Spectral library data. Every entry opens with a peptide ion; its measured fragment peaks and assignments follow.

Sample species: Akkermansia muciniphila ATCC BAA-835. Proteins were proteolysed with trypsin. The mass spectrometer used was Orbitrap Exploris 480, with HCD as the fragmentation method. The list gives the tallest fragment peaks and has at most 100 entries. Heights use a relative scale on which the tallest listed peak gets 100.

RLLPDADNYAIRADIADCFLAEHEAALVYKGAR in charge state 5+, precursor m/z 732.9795
102.055:16 "Imm-E"
104.053:16
110.072:18 "Imm-H"
120.081:73 "Imm-F"
129.102:82
136.076:49 "Imm-Y"
159.092:16
175.119:17 "y1"
183.113:16
183.150:16
185.164:17
200.140:36
201.124:50
211.145:24
227.103:16
229.119:49
233.129:13
261.124:13
267.114:16
303.179:18 "y3"
431.275:17 "y4"
456.306:12
552.290:13
560.997:12
585.831:14
594.337:34 "y5"
595.350:22 "b5"
607.838:22 "y11(2+)"
608.327:30
608.642:27
642.362:13
651.358:17
657.359:13
662.999:31 "b18(3+)"
672.353:20 "y12(2+)"
676.838:50
695.346:24
707.876:45 "y13(2+)"
719.380:13
724.388:19
727.031:27
729.580:17 "prec-NH3(5+)"
729.775:21 "prec-NH3(5+) isotope"
730.012:28
730.195:30
730.379:45
730.619:62
730.817:16
748.367:15
764.418:16 "y14(2+)"
764.921:24 "y14(2+) isotope"
767.408:13
781.414:14 "b7"
792.908:16 "b14(2+)"
793.428:15
798.425:14
806.933:27
819.457:13
827.440:13
828.442:16
840.992:19
853.430:16
853.627:21
856.470:15
857.461:13
863.450:14
876.460:13 "b16-NH3(2+)"
878.462:15
884.978:15 "b16(2+)"
889.465:19 "y16(2+)"
889.952:16
895.473:14 "b8"
901.493:16
905.450:16
907.005:13
907.498:18
911.640:19
911.961:61
912.458:100
926.503:16
929.130:12
935.507:83
942.488:27 "b17(2+)"
946.479:24
946.968:29 "y17(2+)"
947.473:41 "y17(2+) isotope"
948.505:14
952.467:29 "b26(3+)"
953.453:18
985.042:28
989.540:13
990.169:13 "b27(3+)"
993.503:23
993.990:64 "b18(2+)"
1023.537:17
1030.539:14
1053.527:14
1053.995:13
1064.547:13
1067.525:33 "b19(2+)"
Assignment confidence: near certain, 99%

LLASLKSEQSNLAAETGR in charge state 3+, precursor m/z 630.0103
101.071:4 "Imm-Q"
110.071:3
115.087:2 "internal AA-CO"
129.102:32
136.076:3
143.082:2 "internal AA"
157.134:3 "internal LA-CO"
158.091:2 "y1-NH3"
175.119:5 "y1"
185.129:4 "internal LA"
199.181:74 "a2"
200.140:3
202.082:3 "internal SN"
216.098:3 "internal QS"
227.175:41 "b2"
232.140:3 "y2"
242.186:6 "internal LK"
254.150:5 "internal LAS-H2O"
272.158:3 "internal LAS"
298.213:6 "b3"
315.169:2 "internal SNL"
316.162:3 "y3-NH3"
333.188:18 "y3"
345.134:2
367.234:4 "b4-H2O"
385.247:4 "b4"
400.256:2 "internal ASLK"
462.231:21 "y4"
473.239:2 "internal KSEQ"
480.322:2 "b5-H2O"
485.784:2 "b9(2+)"
487.286:4
515.262:2 "y5-H2O"
520.292:2 "b10-H2O(2+)"
529.777:3
533.268:69 "y5"
560.272:2
572.315:2
577.316:5 "b11-H2O(2+)"
586.316:6 "b11(2+)"
604.305:100 "y6"
614.286:3
616.331:3
624.336:2 "prec-NH3(3+)"
633.361:3
642.859:6 "b12(2+)"
656.323:2
673.352:3
674.321:3
675.369:4
687.337:5 "y13-NH3(2+)"
695.851:16 "y13(2+)"
717.389:24 "y7"
722.370:2
727.367:4
744.387:7
752.395:6 "y14(2+)"
770.374:2
784.346:3
787.397:8 "y15-NH3(2+)"
788.446:4
795.910:11 "y15(2+)"
801.405:2
813.412:4
814.401:6 "y8-NH3"
822.425:7 "y16-H2O(2+)"
822.916:20 "y16-NH3(2+)"
831.428:60 "y8"
842.505:3 "b8"
857.449:2 "b17(2+)"
859.517:3
874.427:3
879.457:4 "y17-NH3(2+)"
883.442:2
887.971:9 "y17(2+)"
900.458:3 "y9-H2O"
901.440:4 "y9-NH3"
918.465:14 "y9"
927.455:6
945.466:10
970.559:5 "b9"
971.550:2
1013.522:2
1029.490:3 "y10-NH3"
1039.580:4 "b10-H2O"
1040.555:3 "b10-NH3"
1041.525:3
1044.426:3
1046.524:9 "y10"
1057.594:5 "b10"
1058.556:8
1153.620:3 "b11-H2O"
1154.612:3 "b11-NH3"
1158.545:2 "y11-NH3"
1171.631:11 "b11"
1175.567:8 "y11"
1244.602:2
1245.572:7 "y12-NH3"
1262.597:26 "y12"
1390.703:3 "y13"
Assignment confidence: near certain, 99%